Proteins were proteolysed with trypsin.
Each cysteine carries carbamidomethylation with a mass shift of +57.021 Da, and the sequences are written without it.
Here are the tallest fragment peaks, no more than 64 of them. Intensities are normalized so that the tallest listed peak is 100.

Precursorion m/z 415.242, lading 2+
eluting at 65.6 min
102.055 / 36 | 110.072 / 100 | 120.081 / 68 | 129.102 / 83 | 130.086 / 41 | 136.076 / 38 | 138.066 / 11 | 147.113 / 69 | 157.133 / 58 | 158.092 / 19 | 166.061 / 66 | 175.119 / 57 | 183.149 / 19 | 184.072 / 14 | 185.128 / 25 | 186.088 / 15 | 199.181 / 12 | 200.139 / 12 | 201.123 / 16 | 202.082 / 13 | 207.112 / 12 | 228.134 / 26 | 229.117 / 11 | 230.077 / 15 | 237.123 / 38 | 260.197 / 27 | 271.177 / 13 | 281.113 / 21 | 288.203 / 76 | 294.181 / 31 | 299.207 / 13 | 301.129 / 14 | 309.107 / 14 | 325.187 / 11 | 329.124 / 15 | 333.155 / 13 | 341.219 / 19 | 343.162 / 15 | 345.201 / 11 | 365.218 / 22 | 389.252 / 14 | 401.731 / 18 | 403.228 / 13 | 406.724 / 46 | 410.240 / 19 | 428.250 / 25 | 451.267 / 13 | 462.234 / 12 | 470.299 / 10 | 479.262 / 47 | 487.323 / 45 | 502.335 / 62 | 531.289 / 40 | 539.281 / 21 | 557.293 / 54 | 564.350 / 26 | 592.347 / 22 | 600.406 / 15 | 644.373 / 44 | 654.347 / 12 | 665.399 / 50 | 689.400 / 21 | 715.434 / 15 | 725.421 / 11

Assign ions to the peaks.
147.113 -> y1, 260.197 -> y2, 487.323 -> y4, 600.406 -> y5, 715.434 -> y6, 230.077 -> b2, 343.162 -> b3, 129.102 -> y1-H2O, 130.086 -> y1-NH3, 470.299 -> y4-NH3, 202.082 -> a2, 406.724 -> parent-NH3++

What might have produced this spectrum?
NDINLLK 0.99
Likely co-fragmented peptide: KAVEEPLNAFK (3+), giving 200.139 -> b2, 294.181 -> y2, 299.207 -> b3, 365.218 -> y3, 428.250 -> b4, 479.262 -> y4, 557.293 -> b5, 592.347 -> y5, 654.347 -> b6, 689.400 -> y6